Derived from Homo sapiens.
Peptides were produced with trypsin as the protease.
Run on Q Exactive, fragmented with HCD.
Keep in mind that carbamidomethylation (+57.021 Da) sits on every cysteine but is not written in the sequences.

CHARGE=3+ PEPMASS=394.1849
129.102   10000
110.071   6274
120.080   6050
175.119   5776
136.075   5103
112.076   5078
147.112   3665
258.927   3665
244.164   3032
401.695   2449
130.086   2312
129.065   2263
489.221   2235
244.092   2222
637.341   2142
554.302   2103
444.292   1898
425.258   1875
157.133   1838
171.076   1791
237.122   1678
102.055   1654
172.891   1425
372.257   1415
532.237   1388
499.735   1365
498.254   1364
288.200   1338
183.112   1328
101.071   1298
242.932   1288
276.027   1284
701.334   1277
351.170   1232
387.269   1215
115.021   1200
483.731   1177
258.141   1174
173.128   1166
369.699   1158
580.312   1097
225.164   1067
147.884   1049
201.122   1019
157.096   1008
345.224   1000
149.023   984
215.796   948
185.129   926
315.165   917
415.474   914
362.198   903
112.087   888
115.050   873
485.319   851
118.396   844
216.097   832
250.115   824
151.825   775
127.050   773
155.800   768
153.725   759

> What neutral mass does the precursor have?
The neutral mass is 1179.533 Da, from (m/z − 1.00728) × 3.

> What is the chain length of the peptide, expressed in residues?
It has 9 residues.

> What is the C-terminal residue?
R, that is, arginine.

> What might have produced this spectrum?
  TNYTM(ox)EHIR | 99%

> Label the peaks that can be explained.
102.06 immonium E
110.07 immonium H
112.09 immonium R-NH3
136.08 immonium Y
175.12 y1
216.10 b2
288.20 y2
351.17 y5²⁺
401.70 y6²⁺
425.26 y3
554.30 y4
637.34 y5-CH4SO
701.33 y5

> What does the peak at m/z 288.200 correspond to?
The ion y2 gives the peak at m/z 288.200; it corresponds to the last 2 residues (IR), charge 1+.

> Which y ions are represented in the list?
y1, y2, y3, y4, y5 and y6.

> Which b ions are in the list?
b2.

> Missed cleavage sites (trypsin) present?
None were missed.